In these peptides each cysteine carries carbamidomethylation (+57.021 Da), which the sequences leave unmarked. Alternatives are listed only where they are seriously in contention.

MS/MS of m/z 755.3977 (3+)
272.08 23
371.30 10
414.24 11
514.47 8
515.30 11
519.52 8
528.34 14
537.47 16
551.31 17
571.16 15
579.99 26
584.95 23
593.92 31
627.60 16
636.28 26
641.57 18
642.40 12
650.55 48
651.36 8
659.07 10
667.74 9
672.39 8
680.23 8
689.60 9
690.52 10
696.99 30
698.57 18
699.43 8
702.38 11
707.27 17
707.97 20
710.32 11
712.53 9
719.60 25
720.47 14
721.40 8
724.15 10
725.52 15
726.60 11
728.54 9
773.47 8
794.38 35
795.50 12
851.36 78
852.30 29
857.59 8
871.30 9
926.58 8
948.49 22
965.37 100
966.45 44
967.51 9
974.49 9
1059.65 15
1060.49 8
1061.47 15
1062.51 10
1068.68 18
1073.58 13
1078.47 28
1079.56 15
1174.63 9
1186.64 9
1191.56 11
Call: KATITKDDTVLLNGGGESSMVK
Estimated confidence: firm, 99%
Molecular formula: C95H166N26O35S; Mass error: -0.7 ppm; Share of listed intensity explained: 56%; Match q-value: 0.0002; Neutral mass: 2263.171 Da; Residues whose order the peaks leave open: A2-I4, K6-T9, S18-K22
What each peak is:
| m/z | ion |
|---|---|
| 551.31 | y5 |
| 680.23 | y6 |
| 794.38 | y8 |
| 851.36 | y9 |
| 965.37 | y10 |
| 1078.47 | y11 |
| 1191.56 | y12 |
| 1068.68 | y21++ |
| 414.24 | b4 |
| 515.30 | b5 |
| 974.49 | b9 |
| 1073.58 | b10 |
| 537.47 | b10++ |
| 1186.64 | b11 |
| 593.92 | b11++ |
| 650.55 | b12++ |
| 857.59 | b17++ |
| 1061.47 | y11-NH3 |
| 584.95 | b11-H2O++ |
| 698.57 | b13-H2O++ |
| 1059.65 | b21++ or y21-H2O++ |
| 795.50 | y8 isotope |
| 852.30 | y9 isotope |
| 966.45 | y10 isotope |
| 1062.51 | y11-NH3 isotope |
| 1079.56 | y11 isotope |

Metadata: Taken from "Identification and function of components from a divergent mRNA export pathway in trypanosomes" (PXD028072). The sample was obtained from Trypanosoma cruzi Dm28c. The sample: strain: Dm28c; genotype: wild type. The protease here was trypsin. The spectra were recorded on LTQ Orbitrap XL ETD. Fragment tolerance: 0.5 m/z.